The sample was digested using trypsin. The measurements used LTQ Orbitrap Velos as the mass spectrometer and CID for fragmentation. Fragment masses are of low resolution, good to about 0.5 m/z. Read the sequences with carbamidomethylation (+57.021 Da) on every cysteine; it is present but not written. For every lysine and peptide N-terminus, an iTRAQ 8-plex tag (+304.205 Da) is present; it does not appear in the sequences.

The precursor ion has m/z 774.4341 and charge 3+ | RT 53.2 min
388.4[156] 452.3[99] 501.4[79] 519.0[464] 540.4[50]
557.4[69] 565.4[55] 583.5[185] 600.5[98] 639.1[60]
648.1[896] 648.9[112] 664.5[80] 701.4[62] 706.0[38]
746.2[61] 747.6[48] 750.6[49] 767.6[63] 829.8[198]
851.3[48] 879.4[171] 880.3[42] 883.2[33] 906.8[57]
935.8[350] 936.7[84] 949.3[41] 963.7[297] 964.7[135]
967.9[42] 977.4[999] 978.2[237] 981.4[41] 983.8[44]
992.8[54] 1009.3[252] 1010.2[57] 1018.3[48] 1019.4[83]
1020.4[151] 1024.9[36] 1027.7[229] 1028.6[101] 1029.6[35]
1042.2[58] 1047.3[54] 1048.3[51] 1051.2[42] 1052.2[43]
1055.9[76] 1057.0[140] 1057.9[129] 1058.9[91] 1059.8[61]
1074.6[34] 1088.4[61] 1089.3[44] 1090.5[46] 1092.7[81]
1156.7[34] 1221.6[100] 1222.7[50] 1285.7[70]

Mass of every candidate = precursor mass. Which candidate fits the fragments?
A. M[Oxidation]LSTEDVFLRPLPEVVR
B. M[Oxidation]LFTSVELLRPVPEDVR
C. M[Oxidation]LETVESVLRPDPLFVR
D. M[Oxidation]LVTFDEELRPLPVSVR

M[Oxidation]LVTFDEELRPLPVSVR, choice D. Count of matched b and y ions: 6 for A, 8 for B, 7 for C and 18 for D.

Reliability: almost certain
Peak annotations: b1 = 452.3, y9++ = 519.0, y5-NH3 = 540.4, y5 = 557.4, b2 = 565.4, y10++ = 583.5, y11++ = 648.1, b3 = 664.5, y7 = 767.6, y14++ = 829.8, y15++ = 879.4, b12++ = 883.2, y16++ = 935.8, b6 = 1027.7, b6 isotope = 1028.6, b7 = 1156.7, b8 = 1285.7